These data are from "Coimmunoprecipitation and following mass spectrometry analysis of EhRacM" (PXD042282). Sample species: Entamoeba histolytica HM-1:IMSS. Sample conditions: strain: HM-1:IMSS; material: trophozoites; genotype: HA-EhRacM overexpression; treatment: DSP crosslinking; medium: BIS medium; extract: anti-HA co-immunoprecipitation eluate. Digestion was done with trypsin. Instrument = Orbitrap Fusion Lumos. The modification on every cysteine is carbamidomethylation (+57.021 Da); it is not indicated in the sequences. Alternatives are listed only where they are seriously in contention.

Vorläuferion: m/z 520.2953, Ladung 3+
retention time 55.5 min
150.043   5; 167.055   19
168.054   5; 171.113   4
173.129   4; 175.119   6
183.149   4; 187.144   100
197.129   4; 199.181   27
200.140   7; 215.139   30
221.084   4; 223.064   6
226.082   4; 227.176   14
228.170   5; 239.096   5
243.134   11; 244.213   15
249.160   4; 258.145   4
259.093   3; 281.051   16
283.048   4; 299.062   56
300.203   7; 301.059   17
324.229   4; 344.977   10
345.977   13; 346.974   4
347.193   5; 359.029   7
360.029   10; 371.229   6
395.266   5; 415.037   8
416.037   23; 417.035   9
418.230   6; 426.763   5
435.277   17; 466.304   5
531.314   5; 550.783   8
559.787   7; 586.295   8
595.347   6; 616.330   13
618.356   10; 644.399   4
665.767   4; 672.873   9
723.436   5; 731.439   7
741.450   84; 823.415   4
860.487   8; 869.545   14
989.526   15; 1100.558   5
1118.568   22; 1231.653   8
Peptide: TIILEEELNQTKK
Reliability: 99%
Formula: C68H119N17O24; Explained intensity: 32%; Backbone bonds with an ion: 7 of 12; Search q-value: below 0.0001; Source protein: TLDc domain-containing protein (EHI_060440, B1N3Z9); Protein's organism: Entamoeba histolytica; Observed mass: 1557.864 Da
What each peak is:
150.043   5 unassigned; 167.055   19 unassigned
168.054   5 unassigned; 171.113   4 unassigned
173.129   4 unassigned; 175.119   6 unassigned
183.149   4 unassigned; 187.144   100 a2+
197.129   4 b2-H2O+; 199.181   27 unassigned
200.140   7 unassigned; 215.139   30 b2+
221.084   4 unassigned; 223.064   6 unassigned
226.082   4 unassigned; 227.176   14 unassigned
228.170   5 unassigned; 239.096   5 unassigned
243.134   11 unassigned; 244.213   15 unassigned
249.160   4 unassigned; 258.145   4 unassigned
259.093   3 unassigned; 281.051   16 unassigned
283.048   4 unassigned; 299.062   56 unassigned
300.203   7 unassigned; 301.059   17 unassigned
324.229   4 unassigned; 344.977   10 unassigned
345.977   13 unassigned; 346.974   4 unassigned
347.193   5 unassigned; 359.029   7 unassigned
360.029   10 unassigned; 371.229   6 unassigned
395.266   5 unassigned; 415.037   8 unassigned
416.037   23 unassigned; 417.035   9 unassigned
418.230   6 unassigned; 426.763   5 unassigned
435.277   17 unassigned; 466.304   5 unassigned
531.314   5 unassigned; 550.783   8 y9-H2O++
559.787   7 y9++; 586.295   8 unassigned
595.347   6 unassigned; 616.330   13 y10++
618.356   10 y5+; 644.399   4 unassigned
665.767   4 unassigned; 672.873   9 y11++
723.436   5 unassigned; 731.439   7 y6+
741.450   84 unassigned; 823.415   4 unassigned
860.487   8 y7+; 869.545   14 unassigned
989.526   15 y8+; 1100.558   5 y9-H2O+
1118.568   22 y9+; 1231.653   8 y10+